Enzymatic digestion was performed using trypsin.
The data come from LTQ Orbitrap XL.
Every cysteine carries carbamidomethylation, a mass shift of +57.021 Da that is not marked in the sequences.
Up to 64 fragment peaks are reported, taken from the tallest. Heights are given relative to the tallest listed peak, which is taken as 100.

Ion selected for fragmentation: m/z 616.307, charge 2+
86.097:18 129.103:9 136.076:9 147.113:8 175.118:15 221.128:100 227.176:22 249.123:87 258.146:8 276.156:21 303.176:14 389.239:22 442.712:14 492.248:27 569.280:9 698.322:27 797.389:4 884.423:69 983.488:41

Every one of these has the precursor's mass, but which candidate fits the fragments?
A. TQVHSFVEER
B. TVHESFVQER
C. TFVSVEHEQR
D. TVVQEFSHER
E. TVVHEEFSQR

Option: C; peptide: TFVSVEHEQR. The number of matched b and y ions is 1 for A, 1 for B, 10 for C, 1 for D and 2 for E.

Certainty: 99%
Interpreted peaks:
a(2) 221.13
b(2) 249.12
y(7) 884.42
y(8) 983.49
y(8)^2 492.25
y(5) 698.32
y(1) 175.12
y(7)^2 442.71
y(2) 303.18
y(4) 569.28
y(6) 797.39